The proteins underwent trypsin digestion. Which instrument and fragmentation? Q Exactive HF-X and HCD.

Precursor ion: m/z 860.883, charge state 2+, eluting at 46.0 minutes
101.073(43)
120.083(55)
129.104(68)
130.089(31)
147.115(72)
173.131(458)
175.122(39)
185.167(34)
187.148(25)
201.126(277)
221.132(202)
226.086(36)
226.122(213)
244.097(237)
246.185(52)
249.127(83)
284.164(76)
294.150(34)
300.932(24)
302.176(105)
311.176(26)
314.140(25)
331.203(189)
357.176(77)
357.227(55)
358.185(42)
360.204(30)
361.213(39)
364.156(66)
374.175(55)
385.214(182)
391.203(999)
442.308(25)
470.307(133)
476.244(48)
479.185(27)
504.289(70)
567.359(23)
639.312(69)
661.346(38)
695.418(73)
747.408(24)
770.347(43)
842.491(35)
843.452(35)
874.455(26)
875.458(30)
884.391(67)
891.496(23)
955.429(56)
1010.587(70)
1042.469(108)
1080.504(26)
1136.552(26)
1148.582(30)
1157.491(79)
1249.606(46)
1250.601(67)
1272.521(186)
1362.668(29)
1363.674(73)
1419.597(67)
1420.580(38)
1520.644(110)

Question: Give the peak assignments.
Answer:
| m/z | ion |
|---|---|
| 173.131 | a2 |
| 201.126 | b2 |
| 1272.521 | y11 |
| 1520.644 | y13 |
| 1042.469 | y9 |
| 302.176 | b3 |
| 1157.491 | y10 |
| 284.164 | b3-H2O |
| 147.115 | y1 |
| 639.312 | y5 |
| 129.104 | y1-H2O |
| 1419.597 | y12 |
| 884.391 | y7 |
| 364.156 | TFD internal |
| 955.429 | y8 |
| 120.083 | Imm-F |
| 246.185 | y2 |
| 476.244 | y4 |
| 770.347 | y6 |
| 361.213 | y3 |
| 130.089 | y1-NH3 |
| 479.185 | TFDD internal |

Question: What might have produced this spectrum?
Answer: TVTFDDSANMYDDVK [99%]
Probably co-isolated: ENLGGTC(+57.02)LNVGC(+57.02)IPSK (2+, m/z 859.93): b2 244.097, y3 331.203, y6 661.346, y8 874.455, y13 1362.668